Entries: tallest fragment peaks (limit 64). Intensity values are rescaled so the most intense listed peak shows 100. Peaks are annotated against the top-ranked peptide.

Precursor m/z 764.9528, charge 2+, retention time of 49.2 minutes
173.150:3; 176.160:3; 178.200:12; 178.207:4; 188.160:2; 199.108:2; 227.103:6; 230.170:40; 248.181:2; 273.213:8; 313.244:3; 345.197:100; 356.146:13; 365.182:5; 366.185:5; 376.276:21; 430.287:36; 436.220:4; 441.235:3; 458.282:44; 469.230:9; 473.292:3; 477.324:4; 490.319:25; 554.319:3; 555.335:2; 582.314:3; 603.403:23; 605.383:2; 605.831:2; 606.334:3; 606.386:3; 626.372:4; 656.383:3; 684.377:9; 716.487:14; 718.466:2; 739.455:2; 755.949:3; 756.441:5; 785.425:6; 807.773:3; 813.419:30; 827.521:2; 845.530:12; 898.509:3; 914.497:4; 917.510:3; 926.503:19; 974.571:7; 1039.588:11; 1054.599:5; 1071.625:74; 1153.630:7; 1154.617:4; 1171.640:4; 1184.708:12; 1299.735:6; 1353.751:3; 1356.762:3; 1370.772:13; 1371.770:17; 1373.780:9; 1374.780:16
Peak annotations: 199.108 is int(PE-28), 227.103 is int(PE), 230.170 is tag ion, 345.197 is b1, 356.146 is int(PEE), 376.276 is y1, 430.287 is a2, 458.282 is b2, 469.230 is int(IPEE), 473.292 is y2-17, 490.319 is y2, 555.335 is b3, 582.314 is int(PEEIL), 603.403 is y3, 656.383 is a4, 684.377 is b4, 716.487 is y4, 755.949 is precursor-18^2+, 756.441 is precursor-17^2+, 785.425 is a5, 813.419 is b5, 827.521 is y5-18, 845.530 is y5, 898.509 is a6, 926.503 is b6, 974.571 is y6, 1039.588 is b7, 1054.599 is y7-17, 1071.625 is y7, 1153.630 is b8, 1184.708 is y8
Candidate: (+229.16)-DIPEEILNK(+229.16) - confident, 99%
Formula: C63[13C]8H119N13[15N]2O21
Backbone bonds with an ion: 8 of 8
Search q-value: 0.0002
Protein: Sulfotransferase 1 family member D1 (Sult1d1, Q3UZZ6)
Protein's organism: Mus musculus

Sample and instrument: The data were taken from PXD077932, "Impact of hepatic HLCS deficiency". Taxonomy: Mus musculus. Peptides were produced with trypsin as the protease. Run on Orbitrap Fusion Lumos, fragmented with HCD.